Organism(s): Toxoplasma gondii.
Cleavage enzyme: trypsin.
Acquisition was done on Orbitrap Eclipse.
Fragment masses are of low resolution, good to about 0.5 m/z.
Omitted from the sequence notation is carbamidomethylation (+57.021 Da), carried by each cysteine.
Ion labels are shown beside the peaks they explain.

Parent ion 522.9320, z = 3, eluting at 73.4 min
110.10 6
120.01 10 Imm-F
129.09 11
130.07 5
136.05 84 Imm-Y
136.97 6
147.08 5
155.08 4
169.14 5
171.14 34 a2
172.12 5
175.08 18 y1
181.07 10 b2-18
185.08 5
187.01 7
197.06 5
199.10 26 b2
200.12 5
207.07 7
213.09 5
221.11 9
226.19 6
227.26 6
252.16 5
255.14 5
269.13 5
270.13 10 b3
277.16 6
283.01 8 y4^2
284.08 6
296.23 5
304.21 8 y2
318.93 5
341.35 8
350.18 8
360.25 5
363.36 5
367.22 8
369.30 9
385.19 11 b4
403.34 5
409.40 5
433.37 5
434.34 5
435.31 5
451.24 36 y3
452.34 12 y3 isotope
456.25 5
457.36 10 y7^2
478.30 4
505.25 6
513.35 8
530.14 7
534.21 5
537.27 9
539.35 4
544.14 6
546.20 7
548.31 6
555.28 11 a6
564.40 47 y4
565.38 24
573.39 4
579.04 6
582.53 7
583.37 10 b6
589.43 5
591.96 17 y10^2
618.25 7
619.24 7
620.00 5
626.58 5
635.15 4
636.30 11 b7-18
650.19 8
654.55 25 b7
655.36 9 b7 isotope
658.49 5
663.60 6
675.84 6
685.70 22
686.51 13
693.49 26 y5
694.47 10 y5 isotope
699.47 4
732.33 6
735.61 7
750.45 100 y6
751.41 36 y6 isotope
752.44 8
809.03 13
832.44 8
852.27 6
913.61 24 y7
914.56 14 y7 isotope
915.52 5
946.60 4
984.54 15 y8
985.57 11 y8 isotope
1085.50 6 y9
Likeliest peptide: VVADPTAYGEIFER - 99%
Mods: none
Elemental formula: C71H107N17O23
Error: +1.0 ppm
Explained intensity: 58%
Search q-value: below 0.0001
Source protein: Rhoptry neck protein 2 (RON2, B6KV60)
Observed mass: 1565.774 Da